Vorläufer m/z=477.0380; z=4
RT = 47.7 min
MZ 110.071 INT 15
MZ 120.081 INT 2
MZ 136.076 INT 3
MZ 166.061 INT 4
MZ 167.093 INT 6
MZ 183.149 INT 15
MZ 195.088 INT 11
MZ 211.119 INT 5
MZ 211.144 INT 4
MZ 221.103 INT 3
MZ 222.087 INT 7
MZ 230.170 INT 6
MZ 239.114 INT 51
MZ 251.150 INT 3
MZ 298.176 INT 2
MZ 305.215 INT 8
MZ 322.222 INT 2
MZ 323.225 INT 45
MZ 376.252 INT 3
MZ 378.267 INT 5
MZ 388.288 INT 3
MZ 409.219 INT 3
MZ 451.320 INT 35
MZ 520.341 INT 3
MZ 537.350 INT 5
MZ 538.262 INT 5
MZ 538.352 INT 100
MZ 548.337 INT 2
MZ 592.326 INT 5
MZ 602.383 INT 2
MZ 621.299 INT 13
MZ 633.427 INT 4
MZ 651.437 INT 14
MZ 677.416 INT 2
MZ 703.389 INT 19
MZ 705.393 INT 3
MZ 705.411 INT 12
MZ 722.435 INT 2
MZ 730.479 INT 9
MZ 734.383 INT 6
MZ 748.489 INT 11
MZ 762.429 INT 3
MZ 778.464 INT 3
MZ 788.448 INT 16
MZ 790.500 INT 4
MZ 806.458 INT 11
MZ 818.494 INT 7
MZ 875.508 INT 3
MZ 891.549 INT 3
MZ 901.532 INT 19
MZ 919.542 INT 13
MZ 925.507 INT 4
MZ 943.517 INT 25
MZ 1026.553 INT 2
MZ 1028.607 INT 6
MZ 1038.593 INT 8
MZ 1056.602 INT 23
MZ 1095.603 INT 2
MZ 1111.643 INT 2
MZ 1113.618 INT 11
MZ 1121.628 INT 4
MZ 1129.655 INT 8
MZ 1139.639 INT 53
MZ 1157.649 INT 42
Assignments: 538.352 [y2]; 1139.639 [b8-H2O]; 1157.649 [b8]; 451.320 [y1]; 943.517 [b6]; 1056.602 [b7]; 183.149 [internal-PL-CO]; 110.071 [imm H]; 651.437 [y3]; 748.489 [y4]; 730.479 [y4-H2O]; 1129.655 [a8]; 305.215 [intact tag]; 1038.593 [b7-H2O]; 1028.607 [a7]; 378.267 [a1]; 633.427 [y3-H2O]; 211.144 [internal-PL]; 925.507 [b6-H2O]; 251.150 [internal-HL]; 520.341 [y2-H2O]; 298.176 [internal-PLS]
Best match: (+304.21)-THLGETLTPLSK(+304.21)
Probability correct: 99%
Explained intensity: 54% | Bond coverage: 6 of 11 | Residues whose order the peaks leave open: T1-T6

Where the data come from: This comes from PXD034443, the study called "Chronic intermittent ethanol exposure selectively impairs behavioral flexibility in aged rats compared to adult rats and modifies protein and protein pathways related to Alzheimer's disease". The biological source of the sample is Rattus norvegicus. Recorded for this sample: material: hippocampus; time: young adult (8 weeks old at start); tmt mix: ethanol gavage and water gavage rats; fraction: 11. The peptides result from digestion with trypsin. What were the spectra measured on? Q Exactive HF.